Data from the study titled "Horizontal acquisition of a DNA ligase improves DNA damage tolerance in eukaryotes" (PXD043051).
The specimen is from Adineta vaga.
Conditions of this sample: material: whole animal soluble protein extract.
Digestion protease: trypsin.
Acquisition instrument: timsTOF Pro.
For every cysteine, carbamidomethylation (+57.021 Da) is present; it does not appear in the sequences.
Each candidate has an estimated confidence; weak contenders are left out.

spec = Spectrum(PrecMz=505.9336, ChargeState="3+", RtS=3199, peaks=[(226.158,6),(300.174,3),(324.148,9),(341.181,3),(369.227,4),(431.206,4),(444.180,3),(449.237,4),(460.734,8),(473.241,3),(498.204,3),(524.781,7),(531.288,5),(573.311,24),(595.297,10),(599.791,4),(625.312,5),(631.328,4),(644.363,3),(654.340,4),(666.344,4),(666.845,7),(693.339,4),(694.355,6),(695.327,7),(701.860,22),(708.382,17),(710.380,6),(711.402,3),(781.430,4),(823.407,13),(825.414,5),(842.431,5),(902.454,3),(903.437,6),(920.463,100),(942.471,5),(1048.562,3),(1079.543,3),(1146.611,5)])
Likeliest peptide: IAADPKPDLFWSR - 90%
PTMs: none
Chemical formula: C71H106N18O19
Monoisotopic mass: 1514.7882 Da
Error: -6.1 ppm
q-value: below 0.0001
Neutral mass: 1514.779 Da
Peaks accounted for:
ion	m/z
y4	595.30
y5	708.38
y6	823.41
y7	920.46
y7²⁺	460.73
y8	1048.56
y8²⁺	524.78
y9²⁺	573.31
y11²⁺	666.34
y12²⁺	701.86
y3-NH3	431.21
y7-H2O	902.45
y7-NH3	903.44
y12-NH3²⁺	693.34
internal DPK	341.18
internal PDLF	473.24